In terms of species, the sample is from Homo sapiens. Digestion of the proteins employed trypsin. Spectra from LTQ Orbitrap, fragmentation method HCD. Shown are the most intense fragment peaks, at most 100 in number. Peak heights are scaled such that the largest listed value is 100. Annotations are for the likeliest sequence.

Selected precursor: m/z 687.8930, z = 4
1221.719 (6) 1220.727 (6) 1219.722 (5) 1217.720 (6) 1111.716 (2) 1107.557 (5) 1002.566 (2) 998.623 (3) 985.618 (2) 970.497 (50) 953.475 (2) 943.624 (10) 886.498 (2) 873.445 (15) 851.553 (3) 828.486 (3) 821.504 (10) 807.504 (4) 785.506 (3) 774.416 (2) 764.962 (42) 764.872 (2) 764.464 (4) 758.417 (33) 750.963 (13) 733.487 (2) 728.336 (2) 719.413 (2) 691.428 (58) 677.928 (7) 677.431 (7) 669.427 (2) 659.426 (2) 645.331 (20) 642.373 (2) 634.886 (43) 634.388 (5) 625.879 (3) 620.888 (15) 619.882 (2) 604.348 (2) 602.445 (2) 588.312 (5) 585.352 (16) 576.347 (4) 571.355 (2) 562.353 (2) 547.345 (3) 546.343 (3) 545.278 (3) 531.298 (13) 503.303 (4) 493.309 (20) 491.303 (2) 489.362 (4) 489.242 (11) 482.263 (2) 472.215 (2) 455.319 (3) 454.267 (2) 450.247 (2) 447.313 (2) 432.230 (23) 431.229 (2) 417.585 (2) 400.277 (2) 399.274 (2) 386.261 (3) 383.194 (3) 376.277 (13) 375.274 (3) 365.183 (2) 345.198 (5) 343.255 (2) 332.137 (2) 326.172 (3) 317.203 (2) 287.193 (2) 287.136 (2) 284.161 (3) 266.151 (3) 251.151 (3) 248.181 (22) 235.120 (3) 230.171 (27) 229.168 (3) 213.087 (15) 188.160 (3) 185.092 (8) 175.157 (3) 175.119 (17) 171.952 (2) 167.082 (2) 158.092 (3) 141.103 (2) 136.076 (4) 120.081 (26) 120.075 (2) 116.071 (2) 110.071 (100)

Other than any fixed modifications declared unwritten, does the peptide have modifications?
Yes, it has a TMT 6/10/11-plex tag on the N-terminus and a TMT 6/10/11-plex tag on K5.

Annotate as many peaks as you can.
{"y1 +R": 175.119, "y5": 489.242, "y6 +V": 588.312, "y7 +G": 645.331, "y8 +L": 758.417, "y9 +D": 873.445, "y10 +P": 970.497, "y11 +H": 1107.557, "b1 +(+229.16)-D": 345.198, "b2 +S": 432.230, "b3 +V": 531.298, "b5 +PK(+229.16)": 985.618, "b5 2+": 493.309, "b7 2+ +PS": 585.352, "b8 2+ +V": 634.886, "b9 2+ +L": 691.428, "b10 2+ +F": 764.962, "b11 2+ +L": 821.504, "y1-NH3": 158.092, "y2-NH3": 287.136, "y5-NH3": 472.215, "y10-NH3": 953.475, "y11-H2O 2+": 545.278, "b7-H2O 2+": 576.347, "b8-H2O 2+": 625.879, "a1": 317.203, "a3": 503.303, "int(PS-H2O)": 167.082, "int(PS)": 185.092, "int(PD)": 213.087, "int(HP)": 235.120, "int(LH)": 251.151, "int(SVP-H2O)": 266.151, "int(SVP)": 284.161, "int(PDL)": 326.172, "int(PDLG)": 383.194, "int(PK(+229.16))": 455.319, "int(PDLGV)": 482.263, "int(PK(+229.16)PSVL)": 851.553, "H immonium": 110.071, "F immonium": 120.081, "intact tag": 230.171}

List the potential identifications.
(+229.16)-DSVPK(+229.16)PSVLFLHPDLGVGGAER, 0.99
Further peaks fit a co-eluting peptide: (+229.16)-SDPIMLLK(+229.16) [z=2] - y1 376.277, y2 489.362, y3 602.445, y4 733.487, b6 886.498, y6 943.624